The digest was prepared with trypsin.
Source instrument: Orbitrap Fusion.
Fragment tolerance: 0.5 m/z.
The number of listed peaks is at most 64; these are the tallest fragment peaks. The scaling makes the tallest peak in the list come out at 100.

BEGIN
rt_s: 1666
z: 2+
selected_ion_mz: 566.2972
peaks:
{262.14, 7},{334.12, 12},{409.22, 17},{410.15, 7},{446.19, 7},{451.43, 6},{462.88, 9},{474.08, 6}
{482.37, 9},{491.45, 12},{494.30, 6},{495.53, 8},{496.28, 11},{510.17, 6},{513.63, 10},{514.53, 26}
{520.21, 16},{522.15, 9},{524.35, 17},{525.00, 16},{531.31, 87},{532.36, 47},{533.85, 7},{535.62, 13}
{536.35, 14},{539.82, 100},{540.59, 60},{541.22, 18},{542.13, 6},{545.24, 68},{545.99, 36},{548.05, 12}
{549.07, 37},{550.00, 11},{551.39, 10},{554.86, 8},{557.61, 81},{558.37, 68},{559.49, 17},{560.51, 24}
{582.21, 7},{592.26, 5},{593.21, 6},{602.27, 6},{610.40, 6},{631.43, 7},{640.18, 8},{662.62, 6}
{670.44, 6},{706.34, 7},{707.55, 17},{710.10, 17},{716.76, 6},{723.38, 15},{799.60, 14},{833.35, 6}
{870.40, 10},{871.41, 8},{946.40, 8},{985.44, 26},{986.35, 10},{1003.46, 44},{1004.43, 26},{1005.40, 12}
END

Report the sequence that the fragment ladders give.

The precursor at m/z 566.2972 with charge 2+ has a neutral mass of 1130.580 Da.

y ions: C-terminus first, starting mass water plus a proton (19.018):
y2 262.14: +243.12 = a gap (could be D + K/Q, or E + N, or G + W, or R + S, in either order)
y3 409.22: +147.08 = F
y4 522.15: +112.93 = L/I
y 946.40: +424.25 = an unread stretch
y 1003.46: +57.06 = G
Taking the last y ion from MH+ leaves 128.13 = K/Q

The b series goes from the N-terminus, and its starting value is a proton (1.007):
b 610.40: +609.39 = an unread stretch
b 723.38: +112.98 = L/I
b 870.40: +147.02 = F
b 985.44: +115.04 = D
Step from the last b ion to MH+ less water: 128.14 = K/Q

Sequence with mass gaps: (K/Q)G[424.25]LFD(K/Q). Read L as L or I.

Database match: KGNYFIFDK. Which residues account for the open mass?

424.25: NYF, 424.175 by calculation
The peptide's calculated mass is 1130.576 Da.

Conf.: very strong, 99%
Fragment annotation: {"262.14": "y2", "409.22": "y3", "410.15": "y3 isotope", "446.19": "b4-NH3", "522.15": "y4", "557.61": "precursor-H2O++", "582.21": "a5", "592.26": "b5-H2O", "593.21": "b5-NH3", "610.40": "b5", "706.34": "b6-NH3", "723.38": "b6", "870.40": "b7", "946.40": "y7", "985.44": "b8", "986.35": "b8 isotope", "1003.46": "y8", "1004.43": "y8 isotope"}